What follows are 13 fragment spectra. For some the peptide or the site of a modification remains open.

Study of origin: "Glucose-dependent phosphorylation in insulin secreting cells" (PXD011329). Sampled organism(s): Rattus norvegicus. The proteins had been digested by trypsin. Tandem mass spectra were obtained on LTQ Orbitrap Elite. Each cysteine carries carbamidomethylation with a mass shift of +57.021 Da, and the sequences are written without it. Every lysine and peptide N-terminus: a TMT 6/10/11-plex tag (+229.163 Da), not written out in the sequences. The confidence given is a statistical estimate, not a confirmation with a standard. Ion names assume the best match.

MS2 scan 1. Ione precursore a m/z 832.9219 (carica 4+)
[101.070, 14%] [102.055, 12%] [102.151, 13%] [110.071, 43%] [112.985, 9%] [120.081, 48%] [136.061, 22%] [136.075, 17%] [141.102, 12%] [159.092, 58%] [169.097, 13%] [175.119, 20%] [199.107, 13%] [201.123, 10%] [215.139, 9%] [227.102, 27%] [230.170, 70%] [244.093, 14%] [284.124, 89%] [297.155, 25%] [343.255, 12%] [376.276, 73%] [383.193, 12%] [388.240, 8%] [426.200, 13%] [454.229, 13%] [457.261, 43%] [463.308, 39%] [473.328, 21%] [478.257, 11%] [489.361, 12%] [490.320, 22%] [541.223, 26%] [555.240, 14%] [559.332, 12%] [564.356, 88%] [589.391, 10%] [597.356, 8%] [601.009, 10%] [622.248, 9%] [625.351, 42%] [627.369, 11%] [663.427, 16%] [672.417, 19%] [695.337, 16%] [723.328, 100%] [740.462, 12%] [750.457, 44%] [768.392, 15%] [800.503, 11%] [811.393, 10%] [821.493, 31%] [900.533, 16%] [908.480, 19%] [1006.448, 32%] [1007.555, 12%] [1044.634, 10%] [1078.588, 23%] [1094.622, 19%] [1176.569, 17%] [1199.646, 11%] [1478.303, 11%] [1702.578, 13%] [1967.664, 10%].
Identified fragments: 376.276 y1 +K | 463.308 y2 +S | 564.356 y3 +T | 663.427 y4 +V | 750.457 y5 +S | 821.493 y6 +A | 388.240 b2 +SA | 555.240 b3 +S(ph) | 723.328 b5 +PA | 1006.448 b8 +PAD | 457.261 b3-98 | 625.351 b5-98 | 695.337 a5 | 141.102 int(PA-28) | 169.097 int(PA) | 201.123 int(VT) | 284.124 int(PAD) | 297.155 int(PAQ) | 383.193 int(PADV) | 426.200 int(PAQE) | 454.229 int(PADVA) | 541.223 int(PAQED) | 101.070 Imm-Q | 102.055 Imm-E | 120.081 Imm-F | 159.092 Imm-W | 230.170 tag ion
Candidate peptides:
1. SAS(ph)PAPADVAPAQEDLRTFSWASVTSK picked at isotope +1 | 0.95
2. SAS(ph)PAPADVAPAQ(deam)EDLRTFSWASVTSK | 0.05
The 1 Da shift has two readings: isotope or deamidation.

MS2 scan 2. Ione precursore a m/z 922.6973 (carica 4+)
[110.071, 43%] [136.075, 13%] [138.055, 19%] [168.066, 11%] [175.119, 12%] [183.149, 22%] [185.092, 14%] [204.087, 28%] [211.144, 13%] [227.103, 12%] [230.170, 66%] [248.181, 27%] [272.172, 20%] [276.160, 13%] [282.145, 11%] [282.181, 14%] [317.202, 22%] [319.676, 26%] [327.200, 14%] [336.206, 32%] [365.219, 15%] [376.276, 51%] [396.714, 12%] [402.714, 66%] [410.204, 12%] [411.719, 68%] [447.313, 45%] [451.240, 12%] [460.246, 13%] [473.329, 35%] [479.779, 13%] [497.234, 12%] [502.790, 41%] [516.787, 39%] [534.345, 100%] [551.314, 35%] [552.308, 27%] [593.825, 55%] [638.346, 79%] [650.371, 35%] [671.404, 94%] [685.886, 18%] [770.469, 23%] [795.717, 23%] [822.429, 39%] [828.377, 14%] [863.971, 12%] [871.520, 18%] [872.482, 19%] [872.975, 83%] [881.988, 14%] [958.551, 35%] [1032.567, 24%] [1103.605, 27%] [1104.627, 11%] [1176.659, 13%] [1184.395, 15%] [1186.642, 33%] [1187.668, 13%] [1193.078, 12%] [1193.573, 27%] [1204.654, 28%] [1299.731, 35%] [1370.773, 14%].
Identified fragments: 376.276 y1 +K | 447.313 y2 +A | 534.345 y3 +S | 671.404 y4 +H | 336.206 y4^2 | 770.469 y5 +V | 871.520 y6 +T | 958.551 y7 +S | 479.779 y7^2 | 1299.731 y10 +PML | 650.371 y10^2 | 1370.773 y11 +A | 685.886 y11^2 | 317.202 b1 +S | 551.314 b3 +PH | 276.160 b3^2 | 638.346 b4 +S | 319.676 b4^2 | 822.429 b6 +PS | 411.719 b6^2 | 460.246 b7^2 +P | 1032.567 b8 +I | 516.787 b8^2 | 1103.605 b9 +A | 552.308 b9^2 | 327.200 y4-18^2 | 1193.078 y21-18^2 | 1193.573 y21-17^2 | 402.714 b6-18^2 | 451.240 b7-18^2 | 1186.642 b10-98 | 593.825 b10-98^2 | 183.149 int(PI-28) | 185.092 int(SP) | 211.144 int(PI) | 282.145 int(PSP) | 282.181 int(PIA) | 410.204 int(PPSQ) | 497.234 int(PPSQS) | 110.071 Imm-H | 230.170 tag ion
Candidate peptides:
1. SPHSPSPIAT(ph)PPSQSSSCSDAPMLSTVHSAK picked at isotope +1 | 0.25
2. SPHSPSPIATPPSQSS(ph)SCSDAPMLSTVHSAK picked at isotope +1 | 0.15
3. SPHSPSPIATPPSQS(ph)SSCSDAPMLSTVHSAK picked at isotope +1 | 0.15
4. SPHSPSPIATPPS(ph)QSSSCSDAPMLSTVHSAK picked at isotope +1 | 0.15
5. another sequence or form | 0.30
Positional isomers that this scan does not fully resolve.

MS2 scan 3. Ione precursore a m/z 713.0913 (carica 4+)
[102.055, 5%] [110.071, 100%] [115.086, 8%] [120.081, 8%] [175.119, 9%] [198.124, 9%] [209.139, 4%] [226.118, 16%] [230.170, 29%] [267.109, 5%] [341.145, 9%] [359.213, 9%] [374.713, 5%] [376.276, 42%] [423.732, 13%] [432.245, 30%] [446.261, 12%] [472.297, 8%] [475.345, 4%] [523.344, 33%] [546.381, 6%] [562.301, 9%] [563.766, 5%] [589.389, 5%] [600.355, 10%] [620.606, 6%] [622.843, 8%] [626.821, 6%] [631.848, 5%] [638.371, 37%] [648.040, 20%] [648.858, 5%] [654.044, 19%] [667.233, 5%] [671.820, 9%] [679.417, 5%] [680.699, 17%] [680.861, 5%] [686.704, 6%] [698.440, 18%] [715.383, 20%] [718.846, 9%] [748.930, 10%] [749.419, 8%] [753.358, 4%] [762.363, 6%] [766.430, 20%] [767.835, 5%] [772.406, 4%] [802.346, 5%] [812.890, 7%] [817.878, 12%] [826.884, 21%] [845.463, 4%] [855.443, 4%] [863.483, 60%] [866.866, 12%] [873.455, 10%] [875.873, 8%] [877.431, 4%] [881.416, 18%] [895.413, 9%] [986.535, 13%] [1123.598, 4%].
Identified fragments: 376.276 y1 +K | 523.344 y2 +F | 638.371 y3 +D | 766.430 y4 +Q | 863.483 y5 +P | 432.245 y5^2 | 359.213 b1 +E | 472.297 b2 +I | 600.355 b3 +Q | 715.383 b4 +N(deam) | 772.406 b5 +G | 767.835 b11^2 | 875.873 b13^2 +SE | 374.713 y4-18^2 | 423.732 y5-17^2 | 855.443 b6-98 | 718.846 b11-98^2 | 762.363 b12-98^2 | 802.346 b12-18^2 | 826.884 b13-98^2 | 866.866 b13-18^2 | 895.413 b14-98^2 | 198.124 int(PQ-28) | 226.118 int(PQ) | 267.109 int(HE) | 341.145 int(PQD) | 102.055 Imm-E | 110.071 Imm-H | 120.081 Imm-F | 230.170 tag ion
Candidate peptides:
1. EIQN(deam)GT(ph)LHESDSEHVPQDFK | 0.90

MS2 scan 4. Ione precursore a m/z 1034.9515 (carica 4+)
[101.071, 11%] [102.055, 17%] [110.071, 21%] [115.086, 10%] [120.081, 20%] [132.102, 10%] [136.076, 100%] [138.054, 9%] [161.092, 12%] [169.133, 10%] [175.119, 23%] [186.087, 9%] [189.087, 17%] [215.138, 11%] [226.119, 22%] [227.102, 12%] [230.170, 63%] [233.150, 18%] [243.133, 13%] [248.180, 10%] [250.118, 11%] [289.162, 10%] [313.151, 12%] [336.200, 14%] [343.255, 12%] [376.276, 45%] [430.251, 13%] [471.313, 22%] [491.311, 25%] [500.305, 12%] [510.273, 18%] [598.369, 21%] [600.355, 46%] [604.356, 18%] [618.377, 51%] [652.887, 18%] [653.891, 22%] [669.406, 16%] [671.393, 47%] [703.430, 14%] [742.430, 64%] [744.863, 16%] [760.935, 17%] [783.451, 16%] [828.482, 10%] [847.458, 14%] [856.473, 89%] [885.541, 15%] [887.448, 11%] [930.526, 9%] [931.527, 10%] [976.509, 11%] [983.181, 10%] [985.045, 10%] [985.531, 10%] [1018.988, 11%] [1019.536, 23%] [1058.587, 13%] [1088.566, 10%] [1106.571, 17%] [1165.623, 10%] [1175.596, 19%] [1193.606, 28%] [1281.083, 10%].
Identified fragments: 132.102 y1 +L | 233.150 y2 +T | 343.255 b1 +L | 471.313 b2 +Q | 600.355 b3 +E | 671.393 b4 +A | 742.430 b5 +A | 856.473 b6 +N | 1019.536 b7 +Y | 1106.571 b8 +S | 1193.606 b9 +S | 215.138 y2-18 | 1088.566 b8-18 | 1175.596 b9-18 | 828.482 a6 | 161.092 int(ST-28) | 186.087 int(AN) | 189.087 int(ST) | 226.119 int(PQ) | 243.133 int(LE) | 313.151 int(SPQ) | 101.071 Imm-Q | 102.055 Imm-E | 110.071 Imm-H | 136.076 Imm-Y | 230.170 tag ion
Candidate peptides:
1. LQEAANYSSPQSYDSDSNSNSHHDDILDSS(ph)LESTL picked at isotope +1 | 0.15
2. LQEAANYSSPQSYDSDSNSNSHHDDILDSSLES(ph)TL picked at isotope +1 | 0.10
3. LQEAANYSSPQSYDSDSNSNSHHDDILDS(ph)SLESTL picked at isotope +1 | 0.10
4. LQEAANYSSPQS(ph)YDSDSNSNSHHDDILDSSLESTL picked at isotope +1 | 0.10
5. another sequence or form | 0.55
Positional isomers that this scan does not fully resolve.

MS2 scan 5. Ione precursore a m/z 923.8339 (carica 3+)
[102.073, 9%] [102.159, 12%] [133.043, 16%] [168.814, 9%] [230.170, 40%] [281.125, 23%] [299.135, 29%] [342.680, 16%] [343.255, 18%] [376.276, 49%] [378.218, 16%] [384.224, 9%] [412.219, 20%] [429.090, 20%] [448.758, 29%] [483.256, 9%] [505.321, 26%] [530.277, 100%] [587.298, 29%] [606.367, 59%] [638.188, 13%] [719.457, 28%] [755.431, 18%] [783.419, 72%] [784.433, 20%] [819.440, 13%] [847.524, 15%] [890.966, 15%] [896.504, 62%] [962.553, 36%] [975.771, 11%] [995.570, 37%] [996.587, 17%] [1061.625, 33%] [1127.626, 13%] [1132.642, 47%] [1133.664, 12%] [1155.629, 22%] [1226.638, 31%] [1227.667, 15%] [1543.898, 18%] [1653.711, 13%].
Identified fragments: 376.276 y1 +K | 505.321 y2 +E | 606.367 y3 +T | 719.457 y4 +L | 1132.642 y8 | 530.277 b3 +QGN(deam) | 587.298 b4 +G | 783.419 b6 +PV | 896.504 b7 +L | 995.570 b8 +V | 1226.638 b10 +CA | 281.125 int(PSN-18) | 299.135 int(PSN) | 412.219 int(PSNI) | 483.256 int(PSNIA) | 133.043 Imm-C(cam) | 230.170 tag ion
Candidate peptides:
1. QGN(deam)GPVLVCAPSNIAVDQLTEK | 0.98

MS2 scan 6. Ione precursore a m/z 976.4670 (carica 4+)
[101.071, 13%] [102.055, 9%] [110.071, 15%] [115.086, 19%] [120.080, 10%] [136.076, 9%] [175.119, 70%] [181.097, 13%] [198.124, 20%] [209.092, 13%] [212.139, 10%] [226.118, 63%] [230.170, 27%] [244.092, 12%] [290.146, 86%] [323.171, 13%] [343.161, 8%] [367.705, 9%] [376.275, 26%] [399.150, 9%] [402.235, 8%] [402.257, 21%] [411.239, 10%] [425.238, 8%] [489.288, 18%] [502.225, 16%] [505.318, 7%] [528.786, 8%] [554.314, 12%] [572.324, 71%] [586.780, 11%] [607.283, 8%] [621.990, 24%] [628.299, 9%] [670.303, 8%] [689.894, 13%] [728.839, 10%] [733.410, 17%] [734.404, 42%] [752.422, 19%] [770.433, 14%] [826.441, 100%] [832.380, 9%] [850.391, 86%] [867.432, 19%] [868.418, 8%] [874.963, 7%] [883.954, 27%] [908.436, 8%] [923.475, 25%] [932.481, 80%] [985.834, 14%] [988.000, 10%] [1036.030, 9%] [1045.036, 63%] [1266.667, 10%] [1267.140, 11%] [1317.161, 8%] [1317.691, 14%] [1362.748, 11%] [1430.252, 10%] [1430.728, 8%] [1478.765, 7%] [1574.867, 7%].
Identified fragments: 175.119 y1 +R | 290.146 y2 +D | 502.225 y4 +PD | 689.894 y12^2 | 733.410 y13^2 +S | 826.441 y15^2 +GE | 883.954 y16^2 +N(deam) | 932.481 y17^2 +P | 621.990 y17^3 | 1045.036 y19^2 +PQ | 402.257 b2 +TA | 489.288 b3 +S | 670.303 b4 +T(ph) | 923.475 y17-18^2 | 988.000 y18-17^2 | 1036.030 y19-18^2 | 572.324 b4-98 | 850.391 b6-18 | 198.124 int(PQ-28) | 226.118 int(PQ) | 323.171 int(PPQ) | 399.150 int(PN(deam)GE) | 101.071 Imm-Q | 102.055 Imm-E | 230.170 tag ion
Candidate peptides:
1. TAST(ph)PTPPQT(ph)GGSLEPQPN(deam)GESPQVAVIIRPDDR | 0.90

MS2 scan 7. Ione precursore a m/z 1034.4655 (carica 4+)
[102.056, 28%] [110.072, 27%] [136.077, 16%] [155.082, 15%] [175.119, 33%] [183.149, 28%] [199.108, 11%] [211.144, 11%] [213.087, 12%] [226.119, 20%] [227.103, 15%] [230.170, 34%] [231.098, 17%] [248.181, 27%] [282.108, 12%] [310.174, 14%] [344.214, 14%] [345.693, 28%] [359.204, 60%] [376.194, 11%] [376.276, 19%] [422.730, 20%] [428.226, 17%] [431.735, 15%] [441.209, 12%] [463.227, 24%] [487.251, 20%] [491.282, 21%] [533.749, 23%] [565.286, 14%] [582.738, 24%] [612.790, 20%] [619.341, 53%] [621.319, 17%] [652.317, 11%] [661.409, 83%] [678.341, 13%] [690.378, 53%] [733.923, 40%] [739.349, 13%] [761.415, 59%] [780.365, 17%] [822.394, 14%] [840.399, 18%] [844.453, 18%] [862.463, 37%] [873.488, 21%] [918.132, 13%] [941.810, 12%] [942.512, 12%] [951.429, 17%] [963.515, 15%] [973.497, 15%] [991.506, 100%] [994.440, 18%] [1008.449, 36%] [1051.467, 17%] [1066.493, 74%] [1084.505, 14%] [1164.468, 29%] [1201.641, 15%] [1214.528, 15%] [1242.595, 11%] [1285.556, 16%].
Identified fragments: 175.119 y1 +R | 359.204 y3 +PS | 1164.468 y10 | 582.738 y10^2 | 344.214 b1 +N | 491.282 b2 +F | 619.341 b3 +Q | 690.378 b4 +A | 761.415 b5 +A | 862.463 b6 +T | 991.506 b7 +E | 1201.641 b9 +PI | 1242.595 b21^2 | 428.226 y4-98 | 565.286 y5-98 | 652.317 y6-98 | 739.349 y7-98 | 840.399 y8-98 | 1066.493 y10-98 | 533.749 y10-98^2 | 844.453 b6-18 | 973.497 b7-18 | 963.515 a7 | 183.149 int(PI-28) | 199.108 int(EP-28) | 211.144 int(PI) | 213.087 int(TE-18) | 227.103 int(EP) | 231.098 int(TE) | 102.056 Imm-E | 110.072 Imm-H | 230.170 tag ion
Candidate peptides:
1. NFQAATEPISNSENIHN(deam)GSLEQTEEPETSSHS(ph)PSR | 0.60
2. NFQAATEPISNSEN(deam)IHNGSLEQTEEPETSSHS(ph)PSR | 0.15
3. NFQAATEPISN(deam)SENIHNGSLEQTEEPETSSHS(ph)PSR | 0.10
4. another sequence or form | 0.15

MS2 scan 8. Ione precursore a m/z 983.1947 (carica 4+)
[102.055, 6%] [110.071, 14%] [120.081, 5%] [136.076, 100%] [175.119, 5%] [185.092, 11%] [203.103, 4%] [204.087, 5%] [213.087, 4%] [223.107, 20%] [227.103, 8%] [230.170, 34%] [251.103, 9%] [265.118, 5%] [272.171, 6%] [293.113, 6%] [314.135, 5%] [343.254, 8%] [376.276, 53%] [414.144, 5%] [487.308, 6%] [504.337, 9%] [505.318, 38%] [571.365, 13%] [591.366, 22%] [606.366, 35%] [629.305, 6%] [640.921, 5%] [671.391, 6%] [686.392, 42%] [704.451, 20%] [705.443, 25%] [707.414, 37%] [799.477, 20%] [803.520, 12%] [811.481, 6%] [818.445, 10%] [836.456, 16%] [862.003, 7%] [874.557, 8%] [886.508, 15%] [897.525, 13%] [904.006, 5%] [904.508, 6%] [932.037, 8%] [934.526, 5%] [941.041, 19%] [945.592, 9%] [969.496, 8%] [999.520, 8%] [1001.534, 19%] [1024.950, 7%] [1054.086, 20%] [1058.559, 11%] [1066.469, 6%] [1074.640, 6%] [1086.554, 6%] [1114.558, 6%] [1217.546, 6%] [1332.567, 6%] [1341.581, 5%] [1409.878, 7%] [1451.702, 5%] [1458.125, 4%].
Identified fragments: 376.276 y1 +K | 505.318 y2 +E | 606.366 y3 +T | 707.414 y4 +T | 836.456 y5 +E | 999.520 y6 +Y | 1086.554 y7 +S | 343.254 b1 +L | 571.365 b3 +LD | 686.392 b4 +D | 799.477 b5 +I | 886.508 b6 +S | 1001.534 b7 +N(deam) | 1058.559 b8 +G | 1217.546 b21^2 | 487.308 y2-18 | 818.445 y5-18 | 1066.469 b18-17^2 | 1332.567 b23-17^2 | 185.092 int(TT-18) | 203.103 int(TT) | 223.107 int(SY-28) | 251.103 int(SY) | 265.118 int(YE-28) | 293.113 int(YE) | 102.055 Imm-E | 110.071 Imm-H | 136.076 Imm-Y | 230.170 tag ion
Candidate peptides:
1. LLDDISN(deam)GYDDTEDGGHTLGDCSYSYETTEK | 0.99

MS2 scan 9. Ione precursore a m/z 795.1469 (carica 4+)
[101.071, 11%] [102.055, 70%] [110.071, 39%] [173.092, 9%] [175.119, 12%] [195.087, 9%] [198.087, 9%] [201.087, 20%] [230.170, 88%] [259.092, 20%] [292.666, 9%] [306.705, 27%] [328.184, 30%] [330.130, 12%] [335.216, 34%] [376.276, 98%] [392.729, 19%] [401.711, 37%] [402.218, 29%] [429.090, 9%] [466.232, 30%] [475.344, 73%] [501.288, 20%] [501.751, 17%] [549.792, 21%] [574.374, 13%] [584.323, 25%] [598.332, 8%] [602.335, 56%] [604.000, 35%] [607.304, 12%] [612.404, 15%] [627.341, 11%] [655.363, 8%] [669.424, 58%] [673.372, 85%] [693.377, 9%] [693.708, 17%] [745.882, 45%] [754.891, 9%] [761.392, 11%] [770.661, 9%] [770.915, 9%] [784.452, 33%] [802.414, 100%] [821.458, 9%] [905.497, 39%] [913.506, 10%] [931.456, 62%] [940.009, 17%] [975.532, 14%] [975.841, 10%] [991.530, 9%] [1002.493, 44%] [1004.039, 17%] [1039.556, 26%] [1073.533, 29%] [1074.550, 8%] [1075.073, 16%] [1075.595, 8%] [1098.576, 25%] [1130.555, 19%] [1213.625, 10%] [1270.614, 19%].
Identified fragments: 376.276 y1 +K | 1002.493 b7 | 1073.533 b8 +A | 1130.555 b9 +G | 101.071 Imm-Q | 102.055 Imm-E | 110.071 Imm-H | 230.170 tag ion
Candidate peptides:
1. QTSQAEQAGLM(ox)GETPHPFLDDSGASK picked at isotope +1 | 0.25
2. EAATQEFPAVCGEDIHLCGFRPSK | 0.15
3. another sequence or form | 0.60
More than one peptide fits the precursor and some of the fragments.

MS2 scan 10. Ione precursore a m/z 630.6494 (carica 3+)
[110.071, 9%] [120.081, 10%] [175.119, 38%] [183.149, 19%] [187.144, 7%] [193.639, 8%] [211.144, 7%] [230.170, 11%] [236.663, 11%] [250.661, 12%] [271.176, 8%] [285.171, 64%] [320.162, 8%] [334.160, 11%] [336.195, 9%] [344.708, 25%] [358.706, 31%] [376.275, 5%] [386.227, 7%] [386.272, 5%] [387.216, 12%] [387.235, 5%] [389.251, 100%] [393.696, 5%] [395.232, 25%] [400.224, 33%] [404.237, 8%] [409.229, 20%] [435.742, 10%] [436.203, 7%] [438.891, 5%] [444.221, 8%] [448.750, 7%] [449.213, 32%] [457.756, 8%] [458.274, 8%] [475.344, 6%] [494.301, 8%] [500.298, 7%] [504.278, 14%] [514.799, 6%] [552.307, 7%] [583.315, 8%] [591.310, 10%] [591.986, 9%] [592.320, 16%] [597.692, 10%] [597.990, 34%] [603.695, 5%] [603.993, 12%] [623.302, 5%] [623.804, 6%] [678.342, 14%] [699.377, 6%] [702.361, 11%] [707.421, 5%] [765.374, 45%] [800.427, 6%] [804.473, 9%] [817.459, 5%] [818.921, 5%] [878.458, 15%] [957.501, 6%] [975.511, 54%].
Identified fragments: none
Candidate peptides: no confident match

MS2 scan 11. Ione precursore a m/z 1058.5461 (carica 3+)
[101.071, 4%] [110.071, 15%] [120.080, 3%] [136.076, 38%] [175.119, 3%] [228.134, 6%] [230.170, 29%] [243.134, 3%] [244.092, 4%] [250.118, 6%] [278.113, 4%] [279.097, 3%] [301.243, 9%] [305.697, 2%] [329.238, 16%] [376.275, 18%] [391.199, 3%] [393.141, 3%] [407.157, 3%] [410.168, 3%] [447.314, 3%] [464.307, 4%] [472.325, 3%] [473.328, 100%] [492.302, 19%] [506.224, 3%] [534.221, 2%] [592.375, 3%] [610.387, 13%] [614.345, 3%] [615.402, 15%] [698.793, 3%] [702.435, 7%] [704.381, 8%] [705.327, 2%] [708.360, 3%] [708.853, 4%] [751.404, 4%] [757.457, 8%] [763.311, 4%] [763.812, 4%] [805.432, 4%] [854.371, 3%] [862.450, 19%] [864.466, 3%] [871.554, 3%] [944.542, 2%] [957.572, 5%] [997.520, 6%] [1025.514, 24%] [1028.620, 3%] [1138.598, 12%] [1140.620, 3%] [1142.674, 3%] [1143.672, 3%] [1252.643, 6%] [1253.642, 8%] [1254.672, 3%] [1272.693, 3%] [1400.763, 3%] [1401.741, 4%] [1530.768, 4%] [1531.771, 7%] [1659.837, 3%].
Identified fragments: 376.275 y1 +K | 473.328 y2 +P | 610.387 y3 +H | 305.697 y3^2 | 757.457 y4 +F | 957.572 y6 +SL | 329.238 b1 +V | 492.302 b2 +Y | 704.381 b4 +PD | 805.432 b5 +T | 862.450 b6 +G | 1025.514 b7 +Y | 1138.598 b8 +I | 1252.643 b9 +N | 592.375 y3-18 | 1254.672 y9-18 | 301.243 a1 | 464.307 a2 | 997.520 a7 | 228.134 int(IN) | 243.134 int(LE) | 244.092 int(DQ) | 250.118 int(NY-28) | 278.113 int(NY) | 279.097 int(YD) | 391.199 int(YIN) | 393.141 int(NYD) | 407.157 int(YDQ) | 506.224 int(INYD) | 534.221 int(PDTGY) | 101.071 Imm-Q | 110.071 Imm-H | 120.080 Imm-F | 136.076 Imm-Y | 230.170 tag ion | 1253.642 b9+i
Candidate peptides:
1. VYPDTGYINYDQLEEN(deam)ASLFHPK picked at isotope +1 | 0.70
2. VYPDTGYINYDQLEENASLFHPK picked at isotope +2 | 0.15
The 1 Da shift has two readings: isotope or deamidation.

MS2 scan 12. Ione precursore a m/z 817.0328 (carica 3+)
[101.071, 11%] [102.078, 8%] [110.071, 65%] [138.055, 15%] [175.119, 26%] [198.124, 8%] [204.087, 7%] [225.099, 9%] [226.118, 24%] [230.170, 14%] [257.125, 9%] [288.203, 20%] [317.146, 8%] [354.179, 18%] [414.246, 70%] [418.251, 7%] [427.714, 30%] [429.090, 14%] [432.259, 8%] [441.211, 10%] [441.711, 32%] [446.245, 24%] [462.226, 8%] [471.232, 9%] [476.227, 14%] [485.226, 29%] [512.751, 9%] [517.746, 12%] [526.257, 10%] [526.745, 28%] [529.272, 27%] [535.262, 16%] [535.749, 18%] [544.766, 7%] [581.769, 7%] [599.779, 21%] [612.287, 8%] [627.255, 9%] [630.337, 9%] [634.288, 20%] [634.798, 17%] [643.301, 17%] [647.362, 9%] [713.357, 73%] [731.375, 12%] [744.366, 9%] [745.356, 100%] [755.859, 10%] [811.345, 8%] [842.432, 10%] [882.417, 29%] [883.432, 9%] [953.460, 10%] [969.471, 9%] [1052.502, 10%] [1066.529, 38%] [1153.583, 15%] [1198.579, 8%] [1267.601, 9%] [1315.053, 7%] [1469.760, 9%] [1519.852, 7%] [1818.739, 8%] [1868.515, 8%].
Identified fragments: 175.119 y1 +R | 288.203 y2 +L | 432.259 y4 +GS | 811.345 y7 +PS(ph)N(deam) | 446.245 b2 +SE | 630.337 b4 +PS | 745.356 b5 +D | 882.417 b6 +H | 441.711 b6^2 | 485.226 b7^2 +S | 535.749 b8^2 +T | 599.779 b9^2 +Q | 643.301 b10^2 +S | 755.859 b12^2 +PQ | 414.246 y4-18 | 529.272 y5-18 | 713.357 y7-98 | 969.471 y9-98 | 1066.529 y10-98 | 476.227 b7-18^2 | 1052.502 b8-18 | 526.745 b8-18^2 | 634.288 b10-18^2 | 418.251 a2 | 198.124 int(PQ-28) | 225.099 int(HS) | 226.118 int(PQ) | 257.125 int(QQ) | 317.146 int(STQ) | 354.179 int(PQQ) | 441.211 int(QSPQ) | 101.071 Imm-Q | 110.071 Imm-H | 230.170 tag ion
Candidate peptides:
1. SEPSDHSTQSPQQPS(ph)N(deam)GSLR | 0.90

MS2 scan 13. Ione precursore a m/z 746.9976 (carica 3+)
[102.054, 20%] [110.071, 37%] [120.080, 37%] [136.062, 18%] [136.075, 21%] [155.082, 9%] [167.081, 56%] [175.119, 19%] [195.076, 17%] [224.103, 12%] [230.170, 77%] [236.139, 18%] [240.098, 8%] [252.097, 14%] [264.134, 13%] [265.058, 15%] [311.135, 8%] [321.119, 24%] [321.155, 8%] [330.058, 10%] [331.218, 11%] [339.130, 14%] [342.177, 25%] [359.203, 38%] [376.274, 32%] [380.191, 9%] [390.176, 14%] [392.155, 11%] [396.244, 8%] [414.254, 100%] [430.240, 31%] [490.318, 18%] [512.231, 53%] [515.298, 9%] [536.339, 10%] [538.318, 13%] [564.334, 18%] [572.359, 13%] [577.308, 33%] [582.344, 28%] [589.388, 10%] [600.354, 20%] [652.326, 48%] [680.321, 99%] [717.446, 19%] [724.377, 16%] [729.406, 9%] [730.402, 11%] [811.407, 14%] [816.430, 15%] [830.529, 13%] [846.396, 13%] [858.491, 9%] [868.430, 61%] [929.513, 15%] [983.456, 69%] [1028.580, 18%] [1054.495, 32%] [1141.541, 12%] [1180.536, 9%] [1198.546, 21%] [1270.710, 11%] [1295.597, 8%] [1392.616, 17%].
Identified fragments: 175.119 y1 +R | 359.203 y3 +PS | 430.240 y4 +A | 577.308 y5 +F | 724.377 y6 +F | 811.407 y7 +S | 868.430 y8 +G | 983.456 y9 +N(deam) | 1054.495 y10 +A | 1198.546 y12 +GS | 1295.597 y13 +P | 331.218 b1 +T | 512.231 b2 +T(ph) | 680.321 b4 +PA | 342.177 y3-17 | 1180.536 y12-18 | 414.254 b2-98 | 582.344 b4-98 | 846.396 b6-98 | 652.326 a4 | 155.082 int(PG) | 265.058 int(PS(ph)) | 120.080 Imm-F | 230.170 tag ion
Candidate peptides:
1. TT(ph)PAPS(ph)PGSAN(deam)GSFFAPSR | 0.90